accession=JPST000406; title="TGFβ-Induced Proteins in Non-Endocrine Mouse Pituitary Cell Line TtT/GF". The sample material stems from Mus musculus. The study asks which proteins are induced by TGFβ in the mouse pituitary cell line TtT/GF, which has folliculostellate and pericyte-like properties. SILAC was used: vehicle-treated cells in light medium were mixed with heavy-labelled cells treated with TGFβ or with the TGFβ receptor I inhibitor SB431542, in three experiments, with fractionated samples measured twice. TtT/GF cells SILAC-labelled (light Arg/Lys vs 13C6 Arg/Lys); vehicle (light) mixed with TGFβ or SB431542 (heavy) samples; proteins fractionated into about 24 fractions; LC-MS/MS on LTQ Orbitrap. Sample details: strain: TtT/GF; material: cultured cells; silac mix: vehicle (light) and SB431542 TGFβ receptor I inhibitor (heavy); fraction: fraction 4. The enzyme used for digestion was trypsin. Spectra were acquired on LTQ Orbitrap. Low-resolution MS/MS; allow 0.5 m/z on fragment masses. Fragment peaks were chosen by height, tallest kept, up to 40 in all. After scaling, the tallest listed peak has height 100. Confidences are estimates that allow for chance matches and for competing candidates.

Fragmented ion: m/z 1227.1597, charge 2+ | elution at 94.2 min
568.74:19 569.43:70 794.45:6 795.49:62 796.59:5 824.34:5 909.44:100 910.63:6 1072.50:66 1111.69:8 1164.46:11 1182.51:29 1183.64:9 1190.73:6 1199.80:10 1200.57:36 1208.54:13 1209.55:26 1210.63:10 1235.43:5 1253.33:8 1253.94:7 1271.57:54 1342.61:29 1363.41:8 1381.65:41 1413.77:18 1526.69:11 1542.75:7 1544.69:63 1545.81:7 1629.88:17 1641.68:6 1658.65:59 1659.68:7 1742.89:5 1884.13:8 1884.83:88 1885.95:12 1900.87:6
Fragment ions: {"569.43": "y5", "795.49": "y7", "824.34": "b9", "909.44": "y8", "910.63": "y8 isotope", "1072.50": "y9", "1111.69": "b12", "1164.46": "b13-H2O", "1182.51": "b13 or y10-H2O", "1200.57": "y10", "1235.43": "b14-H2O", "1271.57": "y11", "1342.61": "y12", "1381.65": "b15", "1413.77": "y13", "1526.69": "b16-H2O", "1542.75": "y14", "1544.69": "b16", "1545.81": "b16 isotope", "1629.88": "y15", "1641.68": "b17-NH3", "1658.65": "b17", "1659.68": "b17 isotope", "1742.89": "y16", "1884.83": "b19", "1885.95": "b19 isotope", "1900.87": "y18"}
Suggested sequence: ILGGVISAISEAAAQYNPEPPPPR[+6.0201]
Posterior probability: 99%
Calculated mass: 2452.3058 Da
Error: -0.4 ppm
Backbone bonds with an ion: 12 of 23
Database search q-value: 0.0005
Neutral mass: 2452.305 Da
Order taken from the database: I1-I6, S7-A8, P18-E19, P20-R24